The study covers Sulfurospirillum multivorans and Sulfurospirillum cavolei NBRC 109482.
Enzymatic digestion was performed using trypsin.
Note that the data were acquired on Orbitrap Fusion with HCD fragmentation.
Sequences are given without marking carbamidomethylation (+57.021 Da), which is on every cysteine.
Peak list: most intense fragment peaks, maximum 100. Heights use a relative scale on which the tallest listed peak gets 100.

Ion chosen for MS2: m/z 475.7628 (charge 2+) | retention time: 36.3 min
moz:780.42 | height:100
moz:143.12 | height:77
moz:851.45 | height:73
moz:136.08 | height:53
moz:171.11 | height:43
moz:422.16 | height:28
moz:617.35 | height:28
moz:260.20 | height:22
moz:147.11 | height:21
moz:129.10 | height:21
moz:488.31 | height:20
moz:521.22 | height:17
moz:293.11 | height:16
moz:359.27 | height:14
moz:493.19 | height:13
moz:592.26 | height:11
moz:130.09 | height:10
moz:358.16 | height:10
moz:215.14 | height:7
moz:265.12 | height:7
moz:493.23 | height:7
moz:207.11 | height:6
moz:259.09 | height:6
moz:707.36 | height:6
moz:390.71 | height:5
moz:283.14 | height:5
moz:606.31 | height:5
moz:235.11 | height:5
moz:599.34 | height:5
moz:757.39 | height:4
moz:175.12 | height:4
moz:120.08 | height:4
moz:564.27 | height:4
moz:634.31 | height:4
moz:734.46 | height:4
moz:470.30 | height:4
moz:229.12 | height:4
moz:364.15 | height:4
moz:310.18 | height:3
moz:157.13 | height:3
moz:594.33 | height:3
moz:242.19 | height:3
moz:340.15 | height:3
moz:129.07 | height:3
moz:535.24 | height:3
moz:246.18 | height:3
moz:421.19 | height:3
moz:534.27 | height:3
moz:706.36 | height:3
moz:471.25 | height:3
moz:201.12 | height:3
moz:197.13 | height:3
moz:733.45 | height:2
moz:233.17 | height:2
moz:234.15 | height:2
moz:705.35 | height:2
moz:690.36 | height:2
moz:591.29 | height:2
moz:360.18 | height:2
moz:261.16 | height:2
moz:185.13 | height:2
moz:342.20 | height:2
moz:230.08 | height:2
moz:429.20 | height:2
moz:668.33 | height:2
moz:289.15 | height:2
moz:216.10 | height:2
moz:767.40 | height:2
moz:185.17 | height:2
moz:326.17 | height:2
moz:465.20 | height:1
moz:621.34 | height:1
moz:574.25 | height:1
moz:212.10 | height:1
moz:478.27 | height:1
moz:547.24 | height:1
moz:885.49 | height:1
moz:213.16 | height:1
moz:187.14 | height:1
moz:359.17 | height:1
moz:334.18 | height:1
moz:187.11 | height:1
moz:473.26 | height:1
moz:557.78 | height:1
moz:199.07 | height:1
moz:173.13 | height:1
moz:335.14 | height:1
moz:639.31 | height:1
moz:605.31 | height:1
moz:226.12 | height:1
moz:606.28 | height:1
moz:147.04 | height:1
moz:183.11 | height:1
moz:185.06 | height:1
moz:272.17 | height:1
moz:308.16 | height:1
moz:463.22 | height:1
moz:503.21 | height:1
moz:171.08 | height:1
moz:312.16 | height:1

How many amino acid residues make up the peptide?
Peptide length = 8 residues.

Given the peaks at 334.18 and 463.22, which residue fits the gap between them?
The spacing comes out at 129.04. That corresponds to glutamate (E), residue mass 129.04.

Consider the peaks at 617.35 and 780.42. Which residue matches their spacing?
Taking the difference yields 163.07, in agreement with tyrosine (Y), residue mass 163.06.

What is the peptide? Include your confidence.
VAYEEVLK - near certain, 99%

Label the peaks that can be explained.
147.11 y1, 260.20 y2, 359.27 y3, 488.31 y4, 617.35 y5, 780.42 y6, 390.71 y6^2, 851.45 y7, 171.11 b2, 334.18 b3, 463.22 b4, 592.26 b5, 129.10 y1-H2O, 130.09 y1-NH3, 242.19 y2-H2O, 470.30 y4-H2O, 599.34 y5-H2O, 574.25 b5-H2O, 143.12 a2, 564.27 a5, 185.17 VL-CO internal, 201.12 EV-CO internal, 207.11 AY-CO internal, 213.16 VL internal, 229.12 EV internal, 235.11 AY internal, 259.09 EE internal, 265.12 YE-CO internal, 293.11 YE internal, 340.15 EEV-H2O internal, 342.20 EVL internal, 358.16 EEV internal, 364.15 AYE internal, 422.16 YEE internal, 471.25 EEVL internal, 493.19 AYEE internal, 521.22 YEEV internal, 136.08 imm Y

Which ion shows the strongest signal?
The peak at m/z 780.42 belongs to y6, i.e. the last 6 residues (YEEVLK), charge 1+.

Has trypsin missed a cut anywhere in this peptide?
The peptide contains none.

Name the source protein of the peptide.
Phosphoribosylaminoimidazole-succinocarboxamide synthase (purC, A0A2D3WJ16, Sulfurospirillum cavolei), residues 225 to 232; the same sequence is also encoded elsewhere (other genes: 1).